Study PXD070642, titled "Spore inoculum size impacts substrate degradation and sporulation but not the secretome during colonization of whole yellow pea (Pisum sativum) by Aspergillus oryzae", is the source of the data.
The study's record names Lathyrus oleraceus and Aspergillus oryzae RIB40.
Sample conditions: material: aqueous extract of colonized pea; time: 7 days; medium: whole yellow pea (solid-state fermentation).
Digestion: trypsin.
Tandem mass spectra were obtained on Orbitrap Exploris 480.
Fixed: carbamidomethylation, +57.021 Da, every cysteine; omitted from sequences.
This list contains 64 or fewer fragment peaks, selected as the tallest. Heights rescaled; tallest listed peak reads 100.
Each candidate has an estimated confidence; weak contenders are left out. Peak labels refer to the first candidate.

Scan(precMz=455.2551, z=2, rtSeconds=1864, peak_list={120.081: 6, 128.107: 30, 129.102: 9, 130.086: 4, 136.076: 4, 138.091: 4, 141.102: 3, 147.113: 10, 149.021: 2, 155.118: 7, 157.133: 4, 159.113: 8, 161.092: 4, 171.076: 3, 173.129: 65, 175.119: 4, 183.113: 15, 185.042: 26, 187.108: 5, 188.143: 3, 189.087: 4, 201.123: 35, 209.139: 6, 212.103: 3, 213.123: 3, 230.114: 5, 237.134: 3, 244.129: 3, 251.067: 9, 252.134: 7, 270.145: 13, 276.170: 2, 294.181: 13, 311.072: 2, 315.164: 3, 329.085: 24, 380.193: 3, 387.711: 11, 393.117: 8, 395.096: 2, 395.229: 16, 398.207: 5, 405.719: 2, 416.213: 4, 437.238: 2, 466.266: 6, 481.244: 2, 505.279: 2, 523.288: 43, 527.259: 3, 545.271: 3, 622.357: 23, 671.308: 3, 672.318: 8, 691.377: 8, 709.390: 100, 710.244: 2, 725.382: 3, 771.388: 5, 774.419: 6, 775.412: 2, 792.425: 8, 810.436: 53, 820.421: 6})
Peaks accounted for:
- 147.11: y1
- 294.18: y2
- 395.23: y3
- 466.27: y4
- 523.29: y5
- 622.36: y6
- 709.39: y7
- 810.44: y8
- 405.72: y8^2+
- 201.12: b2
- 129.10: y1-H2O
- 130.09: y1-NH3
- 276.17: y2-H2O
- 505.28: y5-H2O
- 691.38: y7-H2O
- 792.43: y8-H2O
- 183.11: b2-H2O
- 270.15: b3-H2O
- 173.13: a2
- 159.11: int(SV-CO)
- 161.09: int(TS-CO)
- 171.08: int(TS-H2O)
- 187.11: int(SV)
- 189.09: int(TS)
- 212.10: int(GAT-H2O)
- 230.11: int(GAT)
- 244.13: int(SVG)
- 120.08: F immonium
Best hit: VTSVGATFK (99%)
PTMs: none; Formula: C41H68N10O13; Calculated mass: 908.4967 Da; Bonds covered: 8 of 8; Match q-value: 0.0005; Precursor neutral mass: 908.496 Da; Peptide ends: one end was not made by the enzyme